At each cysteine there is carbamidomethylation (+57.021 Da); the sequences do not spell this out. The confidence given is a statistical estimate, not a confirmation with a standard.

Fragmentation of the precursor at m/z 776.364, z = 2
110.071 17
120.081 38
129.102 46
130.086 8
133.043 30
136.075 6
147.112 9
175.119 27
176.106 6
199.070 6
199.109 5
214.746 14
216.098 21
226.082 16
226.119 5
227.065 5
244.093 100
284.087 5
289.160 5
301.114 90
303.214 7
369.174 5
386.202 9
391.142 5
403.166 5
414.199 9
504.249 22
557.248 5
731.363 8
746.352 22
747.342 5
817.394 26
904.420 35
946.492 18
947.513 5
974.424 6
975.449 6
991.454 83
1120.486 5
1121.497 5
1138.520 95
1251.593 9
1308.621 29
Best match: NEGLFSSANQSQNR (prob. 99%)
Modified residues: none
Share of listed intensity explained: 74%
Bond coverage: 10 of 13
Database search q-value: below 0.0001
Organism: Dreissena polymorpha
Precursor neutral mass: 1550.713 Da
Residues whose order the peaks leave open: N1-E2, N9-Q10, S11-Q12
Interpreted peaks:
immonium F	120.081
y1	175.119
a2	216.098
b2-H2O	226.082
b2-NH3	227.065
b2	244.093
b3-NH3	284.087
y2	289.160
b3	301.114
a4	386.202
b4	414.199
y4	504.249
y6	746.352
y7	817.394
y8	904.420
y9-NH3	974.424
y9	991.454
y10-NH3	1121.497
y10	1138.520
y11	1251.593
y12	1308.621

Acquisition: The sample was taken from Dreissena polymorpha. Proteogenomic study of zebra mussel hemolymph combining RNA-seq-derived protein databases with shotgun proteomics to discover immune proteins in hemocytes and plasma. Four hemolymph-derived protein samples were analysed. Proteins were proteolysed with trypsin. Analysis was carried out on Q Exactive.